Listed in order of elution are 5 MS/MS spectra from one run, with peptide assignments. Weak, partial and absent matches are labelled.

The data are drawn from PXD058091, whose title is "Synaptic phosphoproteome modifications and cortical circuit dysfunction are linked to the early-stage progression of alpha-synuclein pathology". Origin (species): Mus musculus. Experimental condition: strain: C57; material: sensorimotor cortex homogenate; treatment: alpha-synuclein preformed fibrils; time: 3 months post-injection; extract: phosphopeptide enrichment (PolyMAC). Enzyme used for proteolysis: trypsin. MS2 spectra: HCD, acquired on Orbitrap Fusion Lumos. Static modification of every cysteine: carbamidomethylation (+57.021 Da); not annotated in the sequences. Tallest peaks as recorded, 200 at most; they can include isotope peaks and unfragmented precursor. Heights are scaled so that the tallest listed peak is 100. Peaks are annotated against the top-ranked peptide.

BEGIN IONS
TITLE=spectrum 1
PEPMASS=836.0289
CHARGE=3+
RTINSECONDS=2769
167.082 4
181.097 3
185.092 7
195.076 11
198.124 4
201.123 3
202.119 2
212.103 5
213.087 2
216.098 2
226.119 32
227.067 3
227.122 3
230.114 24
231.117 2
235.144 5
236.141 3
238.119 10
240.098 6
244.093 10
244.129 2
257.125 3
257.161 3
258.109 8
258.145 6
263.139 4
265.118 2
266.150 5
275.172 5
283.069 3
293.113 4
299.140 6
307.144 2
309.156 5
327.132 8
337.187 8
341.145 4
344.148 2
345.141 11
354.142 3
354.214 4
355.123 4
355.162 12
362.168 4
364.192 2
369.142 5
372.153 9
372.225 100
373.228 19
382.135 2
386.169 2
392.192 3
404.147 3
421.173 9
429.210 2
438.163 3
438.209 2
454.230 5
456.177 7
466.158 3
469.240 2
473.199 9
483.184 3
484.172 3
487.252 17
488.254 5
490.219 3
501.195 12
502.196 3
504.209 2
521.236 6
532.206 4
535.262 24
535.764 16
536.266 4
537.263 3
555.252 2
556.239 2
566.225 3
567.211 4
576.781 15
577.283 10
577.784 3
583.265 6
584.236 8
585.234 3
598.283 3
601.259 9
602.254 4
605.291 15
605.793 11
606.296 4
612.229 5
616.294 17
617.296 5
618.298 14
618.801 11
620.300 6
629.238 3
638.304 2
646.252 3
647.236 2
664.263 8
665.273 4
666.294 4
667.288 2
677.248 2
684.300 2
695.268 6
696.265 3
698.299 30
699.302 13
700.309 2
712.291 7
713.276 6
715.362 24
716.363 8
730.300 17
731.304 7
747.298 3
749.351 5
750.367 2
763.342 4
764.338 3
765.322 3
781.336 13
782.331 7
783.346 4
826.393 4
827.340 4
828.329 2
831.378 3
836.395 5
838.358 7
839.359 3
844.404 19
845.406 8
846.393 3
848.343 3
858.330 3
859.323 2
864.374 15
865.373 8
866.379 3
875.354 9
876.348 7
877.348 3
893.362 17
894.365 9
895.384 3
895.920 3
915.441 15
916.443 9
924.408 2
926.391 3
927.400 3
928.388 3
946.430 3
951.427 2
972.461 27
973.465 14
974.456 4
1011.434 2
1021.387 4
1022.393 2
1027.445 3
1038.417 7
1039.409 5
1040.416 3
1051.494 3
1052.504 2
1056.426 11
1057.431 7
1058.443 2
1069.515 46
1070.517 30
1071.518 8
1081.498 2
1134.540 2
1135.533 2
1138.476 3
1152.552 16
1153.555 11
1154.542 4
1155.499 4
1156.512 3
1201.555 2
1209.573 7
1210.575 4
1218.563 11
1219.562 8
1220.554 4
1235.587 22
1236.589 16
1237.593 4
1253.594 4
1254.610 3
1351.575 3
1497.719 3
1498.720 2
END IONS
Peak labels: 372.225: y3, 1069.515: y10, 226.119: internal-PQ, 1070.517: y10 isotope, 972.461: y9, 715.362: y6, 230.114: b2, 535.262: y10^2+, 373.228: y3 isotope, 844.404: y7, 487.252: y4, 616.294: y5, 893.362: b7, 730.300: b6, 535.764: y10^2+ isotope, 1152.552: y11-H3PO4, 915.441: y8, 576.781: y11-H3PO4^2+, 973.465: y9 isotope, 501.195: internal-DQQE, 355.162: internal-PGAE, 1153.555: y11-H3PO4 isotope, 1056.426: b8, 345.141: b3, 244.093: internal-QD, 577.283: y11-H3PO4^2+ isotope, 601.259: b5, 421.173: internal-QEY, 894.365: b7 isotope, 473.199: b4, 372.153: internal-QDQ, 916.443: y8 isotope, 875.354: b7-H2O, 845.406: y7 isotope, 865.373: a7, 258.109: internal-QE, 716.363: y6 isotope, 327.132: b3-H2O, 1071.518: y10 2nd isotope, 584.236: b5-NH3, 712.291: b6-H2O, 1057.431: b8 isotope, 456.177: b4-NH3, 1038.417: b8-H2O, 731.304: b6 isotope, 713.276: b6-NH3, 240.098: internal-QE-H2O, 258.145: y2-NH3, 212.103: b2-H2O, 617.296: y5 isotope, 275.172: y2, 454.230: internal-PGAEV, 488.254: y4 isotope, 235.144: internal-YV-CO, 1155.499: b9, 354.214: y3-H2O, 263.139: internal-YV, 826.393: y7-H2O, 198.124: internal-PQ-CO, 1253.594: y12-H3PO4, 536.266: y10^2+ 2nd isotope, 341.145: internal-DPQ, 293.113: internal-EY, 201.123: internal-VT, 283.069: internal-TT(ph), 257.125: internal-QQ, 257.161: y2-H2O, 598.283: y5-H2O, 1351.575: y12, 577.784: y11-H3PO4^2+ 2nd isotope, 1138.476: b9-NH3, 1156.512: b9 isotope, 227.122: internal-PQ isotope, 502.196: internal-DQQE isotope, 866.379: a7 isotope, 585.234: b5-NH3 isotope, 216.098: internal-QD-CO, 667.288: y12-H2O^2+, 344.148: internal-VED, 231.117: b2 isotope, 1058.443: b8 2nd isotope, 265.118: internal-EY-CO, 244.129: y4^2+, 469.240: y4-H2O, 382.135: internal-VTT(ph), 386.169: internal-QQE, 213.087: b2-NH3, 202.119: a2
Peptide: TQDQQEYYVTT(ph)PGAEVEDPQK
Probability: 0.98

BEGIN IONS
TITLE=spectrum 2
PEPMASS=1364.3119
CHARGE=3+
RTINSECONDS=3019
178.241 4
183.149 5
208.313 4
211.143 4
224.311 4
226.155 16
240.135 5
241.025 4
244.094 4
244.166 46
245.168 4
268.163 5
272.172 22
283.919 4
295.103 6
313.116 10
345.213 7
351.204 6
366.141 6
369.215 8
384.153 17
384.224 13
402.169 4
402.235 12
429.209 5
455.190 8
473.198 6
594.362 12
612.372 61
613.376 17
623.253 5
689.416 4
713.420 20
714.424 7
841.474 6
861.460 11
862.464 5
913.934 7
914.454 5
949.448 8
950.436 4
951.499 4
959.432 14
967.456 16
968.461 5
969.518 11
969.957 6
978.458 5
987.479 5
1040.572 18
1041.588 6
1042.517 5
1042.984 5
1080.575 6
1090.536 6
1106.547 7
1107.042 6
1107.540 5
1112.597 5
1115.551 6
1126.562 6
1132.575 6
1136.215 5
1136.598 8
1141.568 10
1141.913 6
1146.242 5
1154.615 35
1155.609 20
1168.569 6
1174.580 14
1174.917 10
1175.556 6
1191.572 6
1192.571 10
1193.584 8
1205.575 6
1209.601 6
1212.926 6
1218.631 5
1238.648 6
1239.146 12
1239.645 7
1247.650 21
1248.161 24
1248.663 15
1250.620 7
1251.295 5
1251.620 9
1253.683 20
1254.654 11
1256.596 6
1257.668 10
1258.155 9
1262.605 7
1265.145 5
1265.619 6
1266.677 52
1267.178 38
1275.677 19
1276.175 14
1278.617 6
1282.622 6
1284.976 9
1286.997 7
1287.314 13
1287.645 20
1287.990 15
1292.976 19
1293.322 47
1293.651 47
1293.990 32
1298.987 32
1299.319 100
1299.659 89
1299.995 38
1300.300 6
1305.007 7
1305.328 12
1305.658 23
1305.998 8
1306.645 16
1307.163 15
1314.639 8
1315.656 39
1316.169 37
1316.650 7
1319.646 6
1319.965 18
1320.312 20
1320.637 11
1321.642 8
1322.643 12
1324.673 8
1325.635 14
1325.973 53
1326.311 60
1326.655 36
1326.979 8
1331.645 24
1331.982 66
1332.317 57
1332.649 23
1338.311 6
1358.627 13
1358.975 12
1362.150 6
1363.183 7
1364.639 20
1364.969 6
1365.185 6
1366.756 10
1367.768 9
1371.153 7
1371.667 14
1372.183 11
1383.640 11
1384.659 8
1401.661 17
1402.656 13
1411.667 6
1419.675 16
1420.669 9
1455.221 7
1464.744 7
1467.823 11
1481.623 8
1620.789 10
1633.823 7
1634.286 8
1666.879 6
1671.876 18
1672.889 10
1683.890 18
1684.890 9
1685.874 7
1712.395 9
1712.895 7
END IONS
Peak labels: 1331.982: p-H3PO4^3+ isotope, 612.372: y6, 1332.317: p-H3PO4^3+ 2nd isotope, 244.166: y2, 1154.615: y11, 1248.161: y23^2+ isotope, 1331.645: p-H3PO4^3+, 1332.649: p-H3PO4^3+ 3rd isotope, 1247.650: y23^2+, 1253.683: y12, 1155.609: y11 isotope, 713.420: y7, 1683.890: y16, 1040.572: y10, 613.376: y6 isotope, 384.153: b4-H2O, 226.155: y2-H2O, 967.456: b10, 1248.663: y23^2+ 2nd isotope, 384.224: y4-H2O, 1358.627: p-NH3^3+, 402.235: y4, 1239.146: y23-NH3^2+, 1322.643: y24-NH3^2+, 594.362: y6-H2O, 1467.823: y14, 313.116: b3-H2O, 1366.756: y13, 1192.571: b12, 1367.768: y13 isotope, 1684.890: y16 isotope, 949.448: b10-H2O, 1193.584: b12 isotope, 369.215: internal-TPLG, 1136.598: y11-H2O, 455.190: b5-H2O, 345.213: y3, 1239.645: y23-NH3^2+ isotope, 714.424: y7 isotope, 841.474: y8, 1666.879: y16-NH3, 473.198: b5, 1175.556: b12-NH3, 1238.648: y23-H2O^2+, 968.461: b10 isotope, 429.209: internal-AQQT, 240.135: internal-AAP, 268.163: internal-PLG, 245.168: y2 isotope, 950.436: b10-NH3, 244.094: b2
Peptide: ENSAAPSPGRPQS(ph)AS(ph)PAKEEQKSETLVNAQQTPLGTPK
Probability: 0.65
Not ruled out: ENSAAPSPGRPQSAS(ph)PAKEEQKS(ph)ETLVNAQQTPLGTPK (prob. 0.15)

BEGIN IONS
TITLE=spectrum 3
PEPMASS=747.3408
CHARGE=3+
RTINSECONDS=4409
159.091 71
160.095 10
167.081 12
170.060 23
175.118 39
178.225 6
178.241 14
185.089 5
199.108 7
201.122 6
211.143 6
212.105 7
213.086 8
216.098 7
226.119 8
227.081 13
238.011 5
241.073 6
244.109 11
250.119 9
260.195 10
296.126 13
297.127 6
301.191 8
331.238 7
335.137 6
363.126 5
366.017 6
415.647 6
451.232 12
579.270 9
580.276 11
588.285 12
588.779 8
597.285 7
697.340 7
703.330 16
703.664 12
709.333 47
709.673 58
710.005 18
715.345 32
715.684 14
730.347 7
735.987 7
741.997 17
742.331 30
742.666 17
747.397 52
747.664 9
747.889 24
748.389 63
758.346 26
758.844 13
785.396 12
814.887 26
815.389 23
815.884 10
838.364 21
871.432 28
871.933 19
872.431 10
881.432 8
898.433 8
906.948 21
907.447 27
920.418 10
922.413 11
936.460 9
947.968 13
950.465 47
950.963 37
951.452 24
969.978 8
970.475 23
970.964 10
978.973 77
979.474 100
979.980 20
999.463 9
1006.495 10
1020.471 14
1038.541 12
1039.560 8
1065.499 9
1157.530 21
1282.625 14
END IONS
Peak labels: 159.091: imm W, 175.118: y1, 951.452: y7, 838.364: y6, 1157.530: y9-H3PO4, 1020.471: y8-H3PO4, 451.232: y3, 244.109: b2, 580.276: y4, 160.095: imm W isotope, 579.270: y9-H3PO4^2+, 226.119: y3^2+, 216.098: internal-GSA
Peptide: WGSALLSRNHS(ph)LEEEFER
Probability: 0.85

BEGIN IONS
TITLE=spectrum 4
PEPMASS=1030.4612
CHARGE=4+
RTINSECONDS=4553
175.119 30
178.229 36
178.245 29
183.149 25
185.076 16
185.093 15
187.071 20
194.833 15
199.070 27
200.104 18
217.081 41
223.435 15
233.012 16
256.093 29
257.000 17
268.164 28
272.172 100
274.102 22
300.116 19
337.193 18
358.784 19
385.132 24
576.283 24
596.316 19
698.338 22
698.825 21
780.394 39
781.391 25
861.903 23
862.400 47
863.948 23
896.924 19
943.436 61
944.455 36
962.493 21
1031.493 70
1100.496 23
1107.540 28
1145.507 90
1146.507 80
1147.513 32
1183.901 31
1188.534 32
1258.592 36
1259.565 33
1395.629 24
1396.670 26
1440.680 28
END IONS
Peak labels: 1145.507: y11, 1146.507: y11 isotope, 943.436: y9, 780.394: y8, 1258.592: y12, 1147.513: y11 2nd isotope, 175.119: y1, 256.093: b3-H2O, 268.164: internal-GPL, 781.391: y8 isotope, 1395.629: y13, 576.283: y6, 385.132: b4-H2O, 861.903: y16^2+, 698.338: y13^2+, 274.102: b3, 187.071: b2
Peptide: ADSEASSGPLLDDKASSKNDLQS(ph)PTEHISDYGFGGVMGR
Probability: 0.40
Not ruled out: ADSEASS(ph)GPLLDDKASSKNDLQSPTEHISDYGFGGVMGR (prob. 0.15); ADSEASSGPLLDDKASS(ph)KNDLQSPTEHISDYGFGGVMGR (prob. 0.10); ADSEASSGPLLDDKAS(ph)SKNDLQSPTEHISDYGFGGVMGR (prob. 0.10)

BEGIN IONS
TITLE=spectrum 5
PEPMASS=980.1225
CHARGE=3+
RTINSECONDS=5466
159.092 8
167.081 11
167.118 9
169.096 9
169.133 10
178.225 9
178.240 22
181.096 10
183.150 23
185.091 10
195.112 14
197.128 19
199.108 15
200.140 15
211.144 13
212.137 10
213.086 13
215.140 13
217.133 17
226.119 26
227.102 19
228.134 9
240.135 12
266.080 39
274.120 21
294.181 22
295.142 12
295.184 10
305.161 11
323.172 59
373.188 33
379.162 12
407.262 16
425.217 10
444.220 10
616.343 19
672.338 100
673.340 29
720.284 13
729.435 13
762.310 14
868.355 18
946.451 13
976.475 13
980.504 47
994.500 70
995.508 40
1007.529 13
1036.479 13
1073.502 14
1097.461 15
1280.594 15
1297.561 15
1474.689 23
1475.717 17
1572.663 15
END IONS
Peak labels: 672.338: y6, 994.500: y9, 323.172: internal-QPP, 995.508: y9 isotope, 266.080: y2, 373.188: internal-FQP, 673.340: y6 isotope, 1474.689: b14-H3PO4, 294.181: internal-PPV, 616.343: internal-PPQPPV, 868.355: b8, 407.262: internal-PPVL, 1280.594: b23^2+, 1572.663: b14, 379.162: y3, 295.184: internal-PPV isotope
Peptide: RSSAGS(ph)LESNVEFQPFQPPQPPVLCS
Probability: 0.35
Not ruled out: RS(ph)SAGSLESNVEFQPFQPPQPPVLCS (prob. 0.25); RSS(ph)AGSLESNVEFQPFQPPQPPVLCS (prob. 0.25); RSSAGSLES(ph)NVEFQPFQPPQPPVLCS (prob. 0.05)